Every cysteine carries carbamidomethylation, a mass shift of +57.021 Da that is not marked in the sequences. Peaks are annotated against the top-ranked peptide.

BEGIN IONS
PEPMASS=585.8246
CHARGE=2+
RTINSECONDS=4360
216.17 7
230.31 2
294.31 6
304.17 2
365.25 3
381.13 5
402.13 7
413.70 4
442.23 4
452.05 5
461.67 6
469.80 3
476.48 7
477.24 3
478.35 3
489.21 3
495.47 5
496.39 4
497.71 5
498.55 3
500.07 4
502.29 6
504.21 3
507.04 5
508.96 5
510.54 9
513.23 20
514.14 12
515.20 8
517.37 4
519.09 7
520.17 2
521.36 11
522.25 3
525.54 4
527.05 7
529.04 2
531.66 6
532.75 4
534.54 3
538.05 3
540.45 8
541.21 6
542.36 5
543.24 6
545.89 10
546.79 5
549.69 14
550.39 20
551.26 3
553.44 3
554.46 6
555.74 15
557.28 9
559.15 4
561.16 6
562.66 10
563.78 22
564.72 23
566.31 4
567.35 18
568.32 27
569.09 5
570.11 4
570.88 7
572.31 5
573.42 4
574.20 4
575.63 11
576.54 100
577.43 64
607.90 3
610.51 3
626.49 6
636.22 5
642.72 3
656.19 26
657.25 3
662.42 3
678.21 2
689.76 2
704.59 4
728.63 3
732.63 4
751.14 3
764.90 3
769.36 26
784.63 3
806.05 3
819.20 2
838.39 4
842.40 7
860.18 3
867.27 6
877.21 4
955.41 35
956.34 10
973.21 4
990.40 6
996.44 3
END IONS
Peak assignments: y3 +ALR(+6.02) (365.25); y5 +YQ (656.19); y6 +L (769.36); y7 +W (955.41); b3 +NTW (402.13); b4 +L (515.20); b5 +Y (678.21); b8 +QAL (990.40); precursor-18(2+) (576.54); y5+i (657.25); y7+i (956.34)
Best candidate: NTWLYQALR(+6.02), 0.99
Elemental formula: C48[13C]6H81N15O14 | Error: +4.9 ppm | Backbone bonds with an ion: 6 of 8 | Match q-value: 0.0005 | Protein match: C-terminal-binding protein 2 (Ctbp2, P56546) | Protein positions: 149-157 | Taxon: Mus musculus | Observed mass: 1169.635 Da

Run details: The sample was taken from Mus musculus. Sample details: strain: TtT/GF; material: cultured cells; silac mix: vehicle (light) and SB431542 TGFβ receptor I inhibitor (heavy); fraction: fraction 19. The protease here was trypsin. Mass spectrometer used: LTQ Orbitrap. MS2 resolution: low (0.5 m/z tolerance).